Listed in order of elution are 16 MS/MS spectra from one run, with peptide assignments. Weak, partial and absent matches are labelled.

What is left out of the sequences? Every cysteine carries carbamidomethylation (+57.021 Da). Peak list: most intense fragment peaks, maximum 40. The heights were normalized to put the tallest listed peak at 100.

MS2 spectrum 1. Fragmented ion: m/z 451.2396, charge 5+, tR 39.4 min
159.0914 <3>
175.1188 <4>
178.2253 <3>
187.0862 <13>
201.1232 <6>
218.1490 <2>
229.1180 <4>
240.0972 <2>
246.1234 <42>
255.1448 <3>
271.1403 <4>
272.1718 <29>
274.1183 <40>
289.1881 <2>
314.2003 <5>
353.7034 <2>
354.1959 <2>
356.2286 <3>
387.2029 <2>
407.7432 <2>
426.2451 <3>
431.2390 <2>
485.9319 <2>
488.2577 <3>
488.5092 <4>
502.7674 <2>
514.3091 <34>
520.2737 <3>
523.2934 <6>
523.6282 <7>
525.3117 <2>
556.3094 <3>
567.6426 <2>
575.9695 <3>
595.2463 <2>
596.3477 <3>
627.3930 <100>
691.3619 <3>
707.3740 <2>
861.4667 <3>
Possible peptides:
1. VEQIK(+114.04)EYHHLHQAVHAAK (0.90)
Chemical formula: C100H154N32O28 | Matched intensity: 9% | Source protein: E3 ubiquitin-protein ligase RNF213 (RNF213, Q63HN8) | Organism: Homo sapiens | Precursor neutral mass: 2251.162 Da
Identified fragments: 201.1232 a2, 218.1490 y2, 229.1180 b2, 289.1881 y3, 354.1959 y7-NH3 2+, 426.2451 y4, 431.2390 y8 2+, 525.3117 y5, 556.3094 y10 2+, 596.3477 y6, 707.3740 y7-NH3, 861.4667 y8

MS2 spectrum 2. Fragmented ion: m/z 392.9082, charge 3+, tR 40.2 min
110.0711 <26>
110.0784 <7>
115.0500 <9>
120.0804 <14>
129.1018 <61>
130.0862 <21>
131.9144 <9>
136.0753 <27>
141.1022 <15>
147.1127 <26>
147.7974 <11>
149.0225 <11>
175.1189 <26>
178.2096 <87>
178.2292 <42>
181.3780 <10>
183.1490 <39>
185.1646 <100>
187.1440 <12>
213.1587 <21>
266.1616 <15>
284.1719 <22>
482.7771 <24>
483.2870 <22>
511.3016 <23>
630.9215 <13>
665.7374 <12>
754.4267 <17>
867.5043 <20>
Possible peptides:
1. VIPLK(+114.04)EVHK (0.99)
Chemical formula: C54H93N15O14 | Matched intensity: 48% | Source protein: Pleckstrin homology domain-containing family A member 1 (PLEKHA1, Q9HB21) | Organism: Homo sapiens | Precursor neutral mass: 1175.703 Da
Identified fragments: 110.0711 immonium H, 129.1018 y1-H2O, 130.0862 y1-NH3, 147.1127 y1, 185.1646 a2, 213.1587 b2, 266.1616 y2-H2O, 284.1719 y2, 482.7771 y7 2+, 754.4267 y5, 867.5043 y6

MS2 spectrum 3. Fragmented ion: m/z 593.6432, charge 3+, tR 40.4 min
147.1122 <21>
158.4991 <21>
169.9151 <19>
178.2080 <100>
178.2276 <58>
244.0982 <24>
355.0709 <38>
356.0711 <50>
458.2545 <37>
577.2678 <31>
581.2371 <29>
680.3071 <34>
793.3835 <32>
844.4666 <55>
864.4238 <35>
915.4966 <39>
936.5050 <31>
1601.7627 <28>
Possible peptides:
1. ANHEEVLAAGK(+114.04)QAAQK (0.90)
Chemical formula: C74H123N25O26 | Matched intensity: 41% | Source protein: Purine nucleoside phosphorylase (PNP, P00491) | Organism: Homo sapiens | Precursor neutral mass: 1777.908 Da
Identified fragments: 147.1122 y1, 458.2545 y8 2+, 581.2371 b5, 680.3071 b6, 793.3835 b7, 844.4666 y7, 864.4238 b8, 915.4966 y8

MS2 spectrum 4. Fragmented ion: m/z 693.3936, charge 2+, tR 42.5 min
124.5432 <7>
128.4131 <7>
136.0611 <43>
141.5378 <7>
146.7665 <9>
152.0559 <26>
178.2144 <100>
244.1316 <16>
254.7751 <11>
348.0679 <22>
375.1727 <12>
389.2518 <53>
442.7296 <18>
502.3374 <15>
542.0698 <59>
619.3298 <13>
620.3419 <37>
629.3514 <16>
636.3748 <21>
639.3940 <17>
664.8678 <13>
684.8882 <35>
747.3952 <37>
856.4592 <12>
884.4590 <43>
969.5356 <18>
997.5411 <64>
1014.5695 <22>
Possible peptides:
1. RYLWQHLK(+114.04)K (0.65)
2. RYLWQHLKK(+114.04) (0.30)
Same sequence; the site is what is uncertain.
Source protein: E3 ubiquitin-protein ligase RNF213 (RNF213, Q63HN8) | Organism: Homo sapiens | Precursor neutral mass: 1384.773 Da
Identified fragments, assuming the first: 389.2518 y2, 442.7296 b6 2+, 502.3374 y3, 619.3298 b4, 620.3419 b8 2+, 639.3940 y4, 684.8882 prec-NH3 2+, 747.3952 b5, 856.4592 a6, 884.4590 b6, 997.5411 b7

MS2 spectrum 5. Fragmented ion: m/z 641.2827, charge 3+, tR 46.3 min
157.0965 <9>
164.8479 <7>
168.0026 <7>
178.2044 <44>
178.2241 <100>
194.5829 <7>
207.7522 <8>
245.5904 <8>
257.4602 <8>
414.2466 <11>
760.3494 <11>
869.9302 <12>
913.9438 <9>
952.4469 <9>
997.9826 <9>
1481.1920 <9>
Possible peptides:
1. GVCSCVEAGK(+114.04)ACDPAAR (0.60)
Precursor neutral mass: 1920.826 Da
Identified fragments: 157.0965 b2, 414.2466 y4, 760.3494 y7

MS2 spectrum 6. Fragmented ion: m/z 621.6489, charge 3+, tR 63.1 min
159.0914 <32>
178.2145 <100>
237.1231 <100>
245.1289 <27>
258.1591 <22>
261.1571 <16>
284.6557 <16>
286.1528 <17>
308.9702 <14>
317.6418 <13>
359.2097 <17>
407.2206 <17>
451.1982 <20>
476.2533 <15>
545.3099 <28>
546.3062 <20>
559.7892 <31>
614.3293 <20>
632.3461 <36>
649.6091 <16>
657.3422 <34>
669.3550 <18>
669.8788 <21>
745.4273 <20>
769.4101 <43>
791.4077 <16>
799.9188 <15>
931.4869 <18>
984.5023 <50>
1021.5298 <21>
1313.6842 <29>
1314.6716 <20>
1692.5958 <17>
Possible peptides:
1. TYWVSK(+114.04)GSAFSTSISK (0.90)
Chemical formula: C84H127N21O27 | Matched intensity: 38% | Source protein: Phenylalanine--tRNA ligase alpha subunit (FARSA, Q9Y285) | Organism: Homo sapiens | Precursor neutral mass: 1861.925 Da
Identified fragments: 159.0914 immonium W, 237.1231 a2, 451.1982 b3, 657.3422 y12 2+, 769.4101 y7, 791.4077 y14-NH3 2+, 799.9188 y14 2+, 984.5023 y10, 1313.6842 y12

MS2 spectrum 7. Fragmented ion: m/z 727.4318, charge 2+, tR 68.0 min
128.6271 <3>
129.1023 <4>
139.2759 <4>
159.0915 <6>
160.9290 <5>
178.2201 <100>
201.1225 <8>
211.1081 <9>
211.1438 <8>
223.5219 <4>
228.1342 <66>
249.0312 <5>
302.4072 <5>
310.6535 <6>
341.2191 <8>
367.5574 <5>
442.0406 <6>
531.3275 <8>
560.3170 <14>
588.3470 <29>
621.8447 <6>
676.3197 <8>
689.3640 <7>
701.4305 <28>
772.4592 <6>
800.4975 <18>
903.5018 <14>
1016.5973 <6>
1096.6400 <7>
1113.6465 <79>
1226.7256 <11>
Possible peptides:
1. VQIPIMLVGNK(+114.04)K (0.98)
Chemical formula: C65H116N18O17S | Matched intensity: 47% | Source protein: GTP-binding protein Rheb (RHEB, Q15382) | Organism: Homo sapiens | Precursor neutral mass: 1452.849 Da
Identified fragments: 129.1023 y1-H2O, 211.1081 b2-NH3, 211.1438 IP internal, 228.1342 b2, 341.2191 b3, 560.3170 y4, 772.4592 y6, 903.5018 y7, 1016.5973 y8, 1096.6400 y9-NH3, 1113.6465 y9, 1226.7256 y10

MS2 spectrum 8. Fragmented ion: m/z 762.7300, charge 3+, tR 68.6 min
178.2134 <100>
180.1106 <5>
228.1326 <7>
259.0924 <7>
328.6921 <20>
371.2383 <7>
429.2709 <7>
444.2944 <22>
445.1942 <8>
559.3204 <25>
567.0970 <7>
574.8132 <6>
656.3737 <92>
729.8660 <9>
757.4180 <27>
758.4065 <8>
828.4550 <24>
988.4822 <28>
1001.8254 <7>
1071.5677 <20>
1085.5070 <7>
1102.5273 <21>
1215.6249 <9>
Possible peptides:
1. VSEEAK(+114.04)SILLNCATPDAVVR (0.90)
Chemical formula: C96H164N28O34S | Matched intensity: 69% | Source protein: E3 ubiquitin-protein ligase RNF213 (RNF213, Q63HN8) | Organism: Homo sapiens | Precursor neutral mass: 2285.168 Da
Identified fragments: 228.1326 LN internal, 259.0924 EE internal, 328.6921 y6 2+, 444.2944 y4, 445.1942 b4, 559.3204 y5, 656.3737 y6, 729.8660 b12 2+, 757.4180 y7, 828.4550 y8, 988.4822 y9, 1071.5677 b9, 1085.5070 y10-NH3, 1102.5273 y10, 1215.6249 y11

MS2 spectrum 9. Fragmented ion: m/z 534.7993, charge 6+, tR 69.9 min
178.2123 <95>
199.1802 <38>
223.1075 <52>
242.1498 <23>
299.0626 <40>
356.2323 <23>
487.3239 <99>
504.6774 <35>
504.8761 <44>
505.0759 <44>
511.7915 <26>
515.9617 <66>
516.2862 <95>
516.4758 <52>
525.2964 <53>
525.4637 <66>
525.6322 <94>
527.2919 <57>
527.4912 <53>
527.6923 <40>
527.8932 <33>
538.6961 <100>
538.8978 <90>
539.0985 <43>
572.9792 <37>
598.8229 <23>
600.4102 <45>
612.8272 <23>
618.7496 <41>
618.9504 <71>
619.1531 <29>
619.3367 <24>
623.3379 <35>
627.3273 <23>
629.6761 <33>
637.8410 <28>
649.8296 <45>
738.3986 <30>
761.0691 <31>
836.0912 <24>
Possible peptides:
1. DRVEQIKEYHHLHQAVHAAK(+114.04)VILQVK (0.45)
2. DRVEQIK(+114.04)EYHHLHQAVHAAKVILQVK (0.15)
Same sequence; the site is what is uncertain.
Precursor neutral mass: 3202.752 Da
Identified fragments, assuming the first: 356.2323 y3-H2O, 487.3239 y4, 600.4102 y5, 649.8296 b10 2+

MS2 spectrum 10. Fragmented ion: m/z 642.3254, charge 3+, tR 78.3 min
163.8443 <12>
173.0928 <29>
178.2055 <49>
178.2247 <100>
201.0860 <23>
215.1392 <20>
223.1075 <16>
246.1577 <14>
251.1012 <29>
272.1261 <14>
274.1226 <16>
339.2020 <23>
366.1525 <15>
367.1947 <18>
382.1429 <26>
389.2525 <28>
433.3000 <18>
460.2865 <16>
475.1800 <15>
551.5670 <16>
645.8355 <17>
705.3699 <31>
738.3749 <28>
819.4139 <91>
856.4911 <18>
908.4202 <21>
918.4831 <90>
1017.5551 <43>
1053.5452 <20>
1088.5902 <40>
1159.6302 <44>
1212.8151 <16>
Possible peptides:
1. EAALSYMAAVVNANMK(+114.04)K (0.98)
Chemical formula: C82H137N23O26S2 | Matched intensity: 60% | Source protein: Ubiquitin conjugation factor E4 B (UBE4B, O95155) | Organism: Homo sapiens | Precursor neutral mass: 1923.954 Da
Identified fragments: 173.0928 a2, 201.0860 b2, 223.1075 SY-CO internal, 251.1012 SY internal, 272.1261 b3, 274.1226 MAA internal, 367.1947 b4-H2O, 382.1429 SYM internal, 389.2525 y2, 645.8355 y11 2+, 705.3699 y5, 819.4139 y6, 908.4202 b9, 918.4831 y7, 1017.5551 y8, 1088.5902 y9, 1159.6302 y10

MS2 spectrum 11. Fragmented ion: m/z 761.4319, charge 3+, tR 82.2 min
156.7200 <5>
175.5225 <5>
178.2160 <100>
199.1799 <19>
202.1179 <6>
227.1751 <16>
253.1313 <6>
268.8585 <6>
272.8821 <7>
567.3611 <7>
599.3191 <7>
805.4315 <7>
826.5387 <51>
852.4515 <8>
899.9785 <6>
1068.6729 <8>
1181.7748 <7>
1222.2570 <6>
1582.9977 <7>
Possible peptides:
1. LLLETCQNELK(+114.04)PGSVLLLK (0.60)
Precursor neutral mass: 2281.274 Da
Identified fragments: 199.1799 a2, 227.1751 b2, 599.3191 NELK(+114.04) internal, 826.5387 y8, 1068.6729 y9, 1181.7748 y10

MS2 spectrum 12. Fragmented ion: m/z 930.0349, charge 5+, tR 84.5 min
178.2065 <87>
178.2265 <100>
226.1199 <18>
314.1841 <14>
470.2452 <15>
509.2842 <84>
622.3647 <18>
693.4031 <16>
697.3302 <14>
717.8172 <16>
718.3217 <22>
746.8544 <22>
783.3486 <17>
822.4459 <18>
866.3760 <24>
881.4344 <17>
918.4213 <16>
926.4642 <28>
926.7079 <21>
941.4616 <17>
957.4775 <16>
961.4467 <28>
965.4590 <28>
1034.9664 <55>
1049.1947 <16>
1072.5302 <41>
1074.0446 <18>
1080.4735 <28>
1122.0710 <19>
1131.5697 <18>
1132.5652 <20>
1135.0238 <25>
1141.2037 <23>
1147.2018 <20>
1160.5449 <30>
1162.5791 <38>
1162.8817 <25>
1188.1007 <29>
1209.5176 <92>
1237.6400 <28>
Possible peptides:
1. YGQHPPDAVDEPQMLTNEK(+114.04)LSIFDANESGFESYEALPQHK (0.90)
Chemical formula: C204H301N53O70S | Matched intensity: 48% | Source protein: DNA (cytosine-5)-methyltransferase 1 (DNMT1, P26358) | Organism: Homo sapiens | Precursor neutral mass: 4645.138 Da
Identified fragments: 226.1199 PQ internal, 470.2452 PQML internal, 509.2842 y4, 622.3647 y5, 693.4031 y6, 717.8172 b13 2+, 718.3217 b13 2+ isotope, 746.8544 y13 2+, 783.3486 b14 2+, 822.4459 y7, 866.3760 b8, 961.4467 y17 2+, 965.4590 b9, 1034.9664 y18 2+, 1072.5302 y9, 1080.4735 b10, 1135.0238 y20 2+, 1209.5176 b11

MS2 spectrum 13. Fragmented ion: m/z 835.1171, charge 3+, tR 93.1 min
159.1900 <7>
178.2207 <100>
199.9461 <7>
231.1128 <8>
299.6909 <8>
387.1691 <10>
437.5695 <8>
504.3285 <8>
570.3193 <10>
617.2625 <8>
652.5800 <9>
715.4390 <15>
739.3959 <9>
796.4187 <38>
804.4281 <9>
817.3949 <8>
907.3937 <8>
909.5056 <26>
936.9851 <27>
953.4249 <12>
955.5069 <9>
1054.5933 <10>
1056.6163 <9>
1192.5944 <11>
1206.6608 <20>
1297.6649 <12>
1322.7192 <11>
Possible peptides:
1. SGINLK(+114.04)DLVQDPSLLGGTISAYK (0.90)
Chemical formula: C110H183N29O37 | Matched intensity: 32% | Source protein: Gephyrin (GPHN, Q9NQX3) | Organism: Homo sapiens | Precursor neutral mass: 2502.329 Da
Identified fragments: 570.3193 K(+114.04)DLV internal, 739.3959 y7, 796.4187 y8, 909.5056 y9, 955.5069 b8, 1054.5933 b9, 1206.6608 y12, 1297.6649 b11

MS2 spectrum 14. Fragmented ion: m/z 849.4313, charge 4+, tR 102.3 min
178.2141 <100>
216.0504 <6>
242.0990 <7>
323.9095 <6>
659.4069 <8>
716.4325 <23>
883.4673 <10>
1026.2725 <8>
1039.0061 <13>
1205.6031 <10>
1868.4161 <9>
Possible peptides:
1. K(+114.04)PDQPYEWLSYKQVAELSECIGSALIQK (0.35)
2. KPDQPYEWLSYK(+114.04)QVAELSECIGSALIQK (0.20)
Same sequence; the site is what is uncertain.
Precursor neutral mass: 3393.696 Da
Identified fragments, assuming the first: 659.4069 y6, 716.4325 y7, 1039.0061 b16 2+, 1205.6031 y11

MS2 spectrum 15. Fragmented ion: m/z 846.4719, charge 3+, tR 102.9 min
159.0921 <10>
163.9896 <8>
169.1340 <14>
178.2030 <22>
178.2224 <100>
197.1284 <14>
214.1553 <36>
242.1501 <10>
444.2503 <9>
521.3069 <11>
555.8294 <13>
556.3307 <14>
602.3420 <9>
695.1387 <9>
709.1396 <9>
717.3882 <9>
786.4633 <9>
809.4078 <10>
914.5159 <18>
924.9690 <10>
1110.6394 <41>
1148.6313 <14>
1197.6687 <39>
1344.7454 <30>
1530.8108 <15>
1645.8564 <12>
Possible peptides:
1. QIPVVGSVLNWFSPVQALQK(+114.04)GR (0.90)
Chemical formula: C116H185N33O31 | Matched intensity: 58% | Source protein: Pyridoxal-dependent decarboxylase domain-containing protein 1 (PDXDC1, Q6P996) | Organism: Homo sapiens | Precursor neutral mass: 2536.394 Da
Identified fragments: 159.0921 immonium W, 169.1340 PV-CO internal, 197.1284 PV internal, 214.1553 a2, 242.1501 b2, 555.8294 y9 2+, 556.3307 y9 2+ isotope, 602.3420 y4, 786.4633 y6, 914.5159 y7, 1110.6394 y9, 1148.6313 y20 2+, 1197.6687 y10, 1344.7454 y11, 1530.8108 y12

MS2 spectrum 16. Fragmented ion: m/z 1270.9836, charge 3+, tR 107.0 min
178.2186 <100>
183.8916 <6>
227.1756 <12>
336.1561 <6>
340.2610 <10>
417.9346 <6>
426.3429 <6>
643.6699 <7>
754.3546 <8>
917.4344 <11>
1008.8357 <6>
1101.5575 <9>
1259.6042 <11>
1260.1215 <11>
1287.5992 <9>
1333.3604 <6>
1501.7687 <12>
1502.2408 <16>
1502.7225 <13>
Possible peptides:
1. ILLLQNDPCLLPEVCLLYNK(+114.04)GEALYGYCNLK (0.60)
Precursor neutral mass: 3809.929 Da
Identified fragments: 227.1756 b2, 340.2610 b3, 754.3546 y6, 917.4344 y7, 1101.5575 y9, 1259.6042 y20 2+, 1287.5992 y11

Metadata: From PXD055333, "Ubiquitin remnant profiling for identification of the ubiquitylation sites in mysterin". The sample analysed here came from Homo sapiens. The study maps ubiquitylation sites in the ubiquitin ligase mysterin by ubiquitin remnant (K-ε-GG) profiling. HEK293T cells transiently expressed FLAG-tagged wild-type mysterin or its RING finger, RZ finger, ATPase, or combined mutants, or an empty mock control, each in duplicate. Sample conditions: strain: HEK293T; material: cells; genotype: mysterin wild type overexpression; extract: K-ε-GG ubiquitin remnant peptide enrichment. Proteins were subjected to digestion with trypsin. Note that the data were acquired on Orbitrap Fusion Lumos with HCD fragmentation.